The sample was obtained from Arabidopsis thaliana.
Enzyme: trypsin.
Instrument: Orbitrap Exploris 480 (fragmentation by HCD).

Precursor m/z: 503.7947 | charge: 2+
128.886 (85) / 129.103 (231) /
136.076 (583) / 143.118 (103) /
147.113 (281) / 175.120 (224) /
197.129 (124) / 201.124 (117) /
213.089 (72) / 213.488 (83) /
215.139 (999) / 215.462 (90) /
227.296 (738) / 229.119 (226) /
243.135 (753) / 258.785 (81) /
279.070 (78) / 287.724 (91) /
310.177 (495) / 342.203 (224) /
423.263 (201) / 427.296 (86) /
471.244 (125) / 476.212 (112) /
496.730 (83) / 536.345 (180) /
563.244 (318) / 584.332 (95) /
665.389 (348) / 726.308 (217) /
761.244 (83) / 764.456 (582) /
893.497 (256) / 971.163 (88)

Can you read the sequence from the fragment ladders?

The precursor ion at m/z 503.7947 carries charge 2+, so its neutral mass is 1005.575 Da.

The y-ion series, read from the C-terminus, with a start of 19.018 (water plus a proton):
y1 147.113: +128.095 = K
y2 310.177: +163.064 = Y
y3 423.263: +113.086 = L/I
y4 536.345: +113.082 = L/I
y5 665.389: +129.044 = E
y6 764.456: +99.067 = V
y7 893.497: +129.041 = E
Delta mass, final y ion to intact peptide (MH+): 113.09 = L/I

b ladder (N-terminus first), start = proton (1.007):
b2 243.135: +242.128 = possibly E + L/I, or K + N (order not shown)
b3 342.203: +99.068 = V
b4 471.244: +129.041 = E
b5 584.332: +113.088 = L/I
From the last b ion up to MH+ less water: 404.24 = an unread stretch

Answer: the peptide is LEVELLYK, with calculated mass 1005.575 Da. Note that the steps do not separate L from I.

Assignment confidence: firm
What each peak is:
y1-H2O: 129.103
immonium Y: 136.076
y1: 147.113
int EV-CO: 201.124
a2: 215.139
int EV: 229.119
b2: 243.135
y2: 310.177
b3: 342.203
y3: 423.263
b4: 471.244
y4: 536.345
b5: 584.332
y5: 665.389
y6: 764.456
y7: 893.497